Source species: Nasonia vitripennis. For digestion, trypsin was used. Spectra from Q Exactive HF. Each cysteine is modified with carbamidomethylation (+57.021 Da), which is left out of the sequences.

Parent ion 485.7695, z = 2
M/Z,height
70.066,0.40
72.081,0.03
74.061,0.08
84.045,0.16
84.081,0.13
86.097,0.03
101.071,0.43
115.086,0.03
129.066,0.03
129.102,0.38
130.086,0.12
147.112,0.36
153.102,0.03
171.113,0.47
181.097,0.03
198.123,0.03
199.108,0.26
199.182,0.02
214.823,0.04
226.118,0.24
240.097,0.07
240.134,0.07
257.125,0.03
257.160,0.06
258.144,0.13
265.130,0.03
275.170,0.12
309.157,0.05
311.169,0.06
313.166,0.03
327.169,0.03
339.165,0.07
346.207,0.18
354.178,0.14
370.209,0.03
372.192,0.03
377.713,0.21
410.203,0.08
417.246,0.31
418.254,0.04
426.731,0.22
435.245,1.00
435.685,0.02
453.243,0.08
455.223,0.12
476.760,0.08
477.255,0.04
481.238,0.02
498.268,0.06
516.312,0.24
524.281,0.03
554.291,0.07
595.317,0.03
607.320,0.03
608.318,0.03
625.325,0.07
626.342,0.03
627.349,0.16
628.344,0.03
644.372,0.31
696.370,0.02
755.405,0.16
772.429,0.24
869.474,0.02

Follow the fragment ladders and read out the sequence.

In neutral form, the 2+ precursor at m/z 485.7695 has a mass of 969.524 Da.

The y series is read from the C-terminus and starts from water plus a proton (19.018):
y1 147.112: +128.094 = K
y2 275.170: +128.058 = Q
y3 346.207: +71.037 = A
y4 417.246: +71.039 = A
y5 516.312: +99.066 = V
y6 644.372: +128.060 = Q
y7 772.429: +128.057 = Q
y8 869.474: +97.045 = P
Last y ion to MH+: 101.06 = T

Take a proton (1.007) as the start and read the b series from the N-terminus:
b2 199.108: +198.101 = a gap that could be P + T
b3 327.169: +128.061 = Q
b4 455.223: +128.054 = Q
b5 554.291: +99.068 = V
b6 625.325: +71.034 = A
b7 696.370: +71.045 = A
MH+ - H2O - last b ion: 256.15 = a gap that could be K + Q

We match the spectrum to TPQQVAAQK, calculated mass 969.524 Da.

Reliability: secure
Labelled peaks: y1+ = 147.112, y2+ = 275.170, y3+ = 346.207, y4+ = 417.246, y5+ = 516.312, y6+ = 644.372, y7+ = 772.429, y8+ = 869.474, y8++ = 435.245, b2+ = 199.108, b3+ = 327.169, b4+ = 455.223, b5+ = 554.291, b6+ = 625.325, b7+ = 696.370, y1-H2O+ = 129.102, y1-NH3+ = 130.086, y2-H2O+ = 257.160, y2-NH3+ = 258.144, y6-NH3+ = 627.349, y7-NH3+ = 755.405, y8-NH3++ = 426.731, b2-H2O+ = 181.097, b3-H2O+ = 309.157, b6-H2O+ = 607.320, a1+ = 74.061, a2+ = 171.113, prec-H2O++ = 476.760, prec-NH3++ = 477.255, internal PQ-CO = 198.123, internal PQ = 226.118, internal QQ = 257.125, internal PQQ = 354.178, internal QVAA = 370.209, internal PQQV = 453.243, internal PQQVA = 524.281, internal PQQVAA = 595.317, imm P = 70.066, imm V = 72.081, imm Q-NH3 = 84.045, imm K-NH3 = 84.081, imm Q = 101.071